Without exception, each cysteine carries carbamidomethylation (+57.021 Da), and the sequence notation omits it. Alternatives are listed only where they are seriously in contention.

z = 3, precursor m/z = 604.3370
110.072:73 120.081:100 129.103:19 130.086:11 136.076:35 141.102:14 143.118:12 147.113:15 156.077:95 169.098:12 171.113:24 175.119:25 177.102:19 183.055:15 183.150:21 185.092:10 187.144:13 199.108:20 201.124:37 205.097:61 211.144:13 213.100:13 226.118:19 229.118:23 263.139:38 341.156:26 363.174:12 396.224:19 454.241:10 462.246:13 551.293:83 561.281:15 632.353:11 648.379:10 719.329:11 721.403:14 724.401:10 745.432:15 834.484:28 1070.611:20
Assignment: FGLPTPQHVLGLPIGQH
How sure: firm
Other possibilities: none found
PTMs: none; Precursor mass error: +0.1 ppm; Observed mass: 1809.989 Da; Specificity: one end was not made by the enzyme; Stretches of unproven order: F1-G2, L3-Q7, H8-V9, G11-L12, G15-Q16
Labelled peaks: 120.081 [imm(F)], 156.077 [y1], 551.293 [y5], 110.072 [imm(H)], 205.097 [b2], 834.484 [y8], 341.156 [y3], 171.113 [internal-GL], 183.150 [internal-LP-CO], 1070.611 [y10], 199.108 [internal-PT], 177.102 [a2], 396.224 [internal-PIGQ], 226.118 [internal-PQ], 561.281 [internal-PTPQH], 721.403 [y7], 211.144 [internal-LP], 462.246 [internal-PQHV], 143.118 [internal-GL-CO], 632.353 [internal-PQHVLG], 454.241 [y4]

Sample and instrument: The study's record names Spodoptera frugiperda and Trichoplusia ni. The enzyme used for digestion was trypsin. Note that fragments of known charge are reported as if singly charged.